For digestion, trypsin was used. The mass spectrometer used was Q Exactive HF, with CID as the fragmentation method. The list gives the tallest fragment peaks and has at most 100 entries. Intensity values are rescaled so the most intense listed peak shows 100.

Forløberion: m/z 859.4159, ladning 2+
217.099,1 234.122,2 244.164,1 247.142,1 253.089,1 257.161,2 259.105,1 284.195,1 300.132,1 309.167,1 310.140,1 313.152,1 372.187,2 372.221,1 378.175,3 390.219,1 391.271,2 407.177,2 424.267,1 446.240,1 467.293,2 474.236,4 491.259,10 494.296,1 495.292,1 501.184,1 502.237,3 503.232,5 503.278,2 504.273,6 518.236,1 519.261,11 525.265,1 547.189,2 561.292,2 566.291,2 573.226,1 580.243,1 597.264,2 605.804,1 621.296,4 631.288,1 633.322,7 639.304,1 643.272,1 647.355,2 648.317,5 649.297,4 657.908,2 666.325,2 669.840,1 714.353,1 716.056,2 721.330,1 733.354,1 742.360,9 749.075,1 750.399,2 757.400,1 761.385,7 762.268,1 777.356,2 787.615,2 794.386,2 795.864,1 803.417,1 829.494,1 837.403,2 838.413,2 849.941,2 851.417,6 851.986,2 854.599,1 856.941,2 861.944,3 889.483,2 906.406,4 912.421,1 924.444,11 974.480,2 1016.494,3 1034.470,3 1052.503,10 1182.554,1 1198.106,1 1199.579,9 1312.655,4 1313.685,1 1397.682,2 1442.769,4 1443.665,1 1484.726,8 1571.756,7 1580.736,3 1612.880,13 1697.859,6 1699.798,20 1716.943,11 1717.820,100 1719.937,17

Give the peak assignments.
y4: 504.273
y5 +E: 633.322
y6 +Q: 761.385
y7 +Y: 924.444
y8 +Q: 1052.503
y9 +F: 1199.579
y10 +L: 1312.655
y12++ +GN: 742.360
b5: 519.261
b6 +F: 666.325
b7 +Q: 794.386
y3-NH3: 372.221
y8-NH3++: 518.236
y9-NH3: 1182.554
y12-H2O++: 733.354
b2-H2O: 217.099
b6-H2O: 648.317
b6-NH3: 649.297
b7-NH3: 777.356
a5: 491.259
parent: 1717.820
internal-SGN: 259.105
internal-SGNL: 372.187

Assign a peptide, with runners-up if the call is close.
FSGNLFQYQEDNKK
Estimated probability: 99%

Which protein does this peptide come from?
Protein Niban 2 (Niban2, Q8R1F1), residues 71 to 84.

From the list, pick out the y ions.
y4, y5, y6, y7, y8, y9, y10 and y12.

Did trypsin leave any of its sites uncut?
Yes; the enzyme missed 1, after K13.

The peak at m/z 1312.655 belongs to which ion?
Identity of m/z 1312.655: y10 - the last 10 residues (LFQYQEDNKK), charge 1+.